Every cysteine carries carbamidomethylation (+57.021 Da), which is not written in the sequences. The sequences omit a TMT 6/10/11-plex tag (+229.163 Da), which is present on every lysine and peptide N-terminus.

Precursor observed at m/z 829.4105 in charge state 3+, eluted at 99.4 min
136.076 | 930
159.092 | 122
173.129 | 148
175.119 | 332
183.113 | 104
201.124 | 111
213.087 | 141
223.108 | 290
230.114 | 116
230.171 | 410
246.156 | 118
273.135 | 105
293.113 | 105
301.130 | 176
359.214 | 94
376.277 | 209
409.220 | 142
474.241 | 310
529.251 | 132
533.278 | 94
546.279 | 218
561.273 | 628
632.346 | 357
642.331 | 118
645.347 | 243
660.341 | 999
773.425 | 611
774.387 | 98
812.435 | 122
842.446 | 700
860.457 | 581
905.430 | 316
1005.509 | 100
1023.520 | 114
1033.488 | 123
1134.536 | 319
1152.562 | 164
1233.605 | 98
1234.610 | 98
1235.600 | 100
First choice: EDSVLSYETVTQMEVHYAR [99%]
PTMs: only the fixed ones
Chemical formula: C105[13C]4H169N26[15N]O37S
Calculated monoisotopic mass: 2485.1998 Da
Precursor error: +4.0 ppm
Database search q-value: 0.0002
Source protein: Disks large homolog 4 (Dlg4, Q62108)
Location: 517-535
Organism: Mus musculus
Measured neutral mass: 2485.210 Da
Labelled peaks:
- b(4), 660.34
- Y immonium, 136.08
- b(6)-H2O, 842.45
- b(3), 561.27
- b(5), 773.43
- b(6), 860.46
- cleaved tag, 230.17
- a(4), 632.35
- y(1), 175.12
- y(9), 1134.54
- y(7), 905.43
- b(2), 474.24
- y(5), 645.35
- y(4), 546.28
- int(HY), 301.13
- b(8), 1152.56
- int(LS-CO), 173.13
- y(3), 409.22
- y(4)-NH3, 529.25
- y(8), 1033.49
- b(4)-H2O, 642.33
- y(2), 246.16
- int(TQ), 230.11
- b(7), 1023.52
- int(LS), 201.12
- int(YE), 293.11
- int(HY-CO), 273.14
- int(LS-H2O), 183.11
- b(9)-H2O, 1235.60
- b(7)-H2O, 1005.51
- y(10) M+1, 1234.61
- y(10), 1233.61
- y(6), 774.39
- b(1), 359.21
- a(3), 533.28

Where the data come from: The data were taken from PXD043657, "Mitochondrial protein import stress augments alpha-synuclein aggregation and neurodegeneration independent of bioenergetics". Organism(s): Mus musculus. The sample: material: spinal cord, Triton X-100 insoluble fraction; extract: 0.5% Triton X-100 insoluble fraction. The proteins were cleaved with trypsin. Tandem mass spectra were obtained on Orbitrap Fusion Lumos.